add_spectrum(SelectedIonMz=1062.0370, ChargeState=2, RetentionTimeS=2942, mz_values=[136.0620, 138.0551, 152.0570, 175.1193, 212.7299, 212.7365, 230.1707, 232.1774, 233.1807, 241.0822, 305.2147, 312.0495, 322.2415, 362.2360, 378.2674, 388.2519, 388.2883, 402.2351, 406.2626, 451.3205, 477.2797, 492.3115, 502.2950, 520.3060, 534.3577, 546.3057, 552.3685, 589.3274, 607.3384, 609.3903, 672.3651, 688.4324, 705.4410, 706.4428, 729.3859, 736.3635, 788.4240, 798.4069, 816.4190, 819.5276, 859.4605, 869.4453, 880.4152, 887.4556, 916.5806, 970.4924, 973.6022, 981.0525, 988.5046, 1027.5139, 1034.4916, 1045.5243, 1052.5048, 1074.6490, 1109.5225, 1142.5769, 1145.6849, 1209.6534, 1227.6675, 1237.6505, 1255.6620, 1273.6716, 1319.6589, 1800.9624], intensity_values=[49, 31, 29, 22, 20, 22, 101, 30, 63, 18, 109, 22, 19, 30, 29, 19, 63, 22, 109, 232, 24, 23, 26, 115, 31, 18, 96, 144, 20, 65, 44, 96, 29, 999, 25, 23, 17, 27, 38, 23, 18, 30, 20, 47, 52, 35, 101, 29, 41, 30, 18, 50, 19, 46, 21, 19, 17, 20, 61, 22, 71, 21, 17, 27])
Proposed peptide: [TMTpro]-TNSM[Oxidation]GS[Phospho]ATGPLPGTK[TMTpro]
Match probability: 0.70
Other contenders: [TMTpro]-TNS[Phospho]M[Oxidation]GSATGPLPGTK[TMTpro] (prob. 0.30)
Measured neutral mass: 2122.059 Da
Peak identities under the best match: 706.4428 (y4), 451.3205 (y1), 589.3274 (b3-H2O), 520.3060 (b2), 305.2147 (tag ion), 406.2626 (b1), 973.6022 (y7), 552.3685 (y2), 688.4324 (y4-H2O), 609.3903 (y3), 916.5806 (y6), 1074.6490 (y8), 534.3577 (y2-H2O), 378.2674 (a1), 502.2950 (b2-H2O), 819.5276 (y5), 736.3635 (b4-H2O), 492.3115 (a2), 1109.5225 (b9-H3PO4), 607.3384 (b3), 880.4152 (b6-H3PO4), 1052.5048 (b8-H3PO4), 1145.6849 (y9), 1319.6589 (b11-H3PO4)

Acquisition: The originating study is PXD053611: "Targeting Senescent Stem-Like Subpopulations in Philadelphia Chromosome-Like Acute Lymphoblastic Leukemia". Organism of origin: Mus musculus. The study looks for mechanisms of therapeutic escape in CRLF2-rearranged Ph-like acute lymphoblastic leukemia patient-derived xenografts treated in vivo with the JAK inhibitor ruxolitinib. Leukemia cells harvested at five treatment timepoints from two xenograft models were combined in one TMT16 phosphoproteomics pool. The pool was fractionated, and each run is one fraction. Sample conditions: run type: fraction series; material: leukemia cells from xenograft; health: CRLF2-rearranged Ph-like B-cell acute lymphoblastic leukemia; treatment: ruxolitinib in vivo; extract: TiO2 phosphopeptide enrichment; mixed channels: ruxolitinib 0, 3, 7, 28, 56 days in two xenograft models; fraction: 3. Digestion: trypsin. How were the spectra acquired? On Q Exactive HF, using HCD.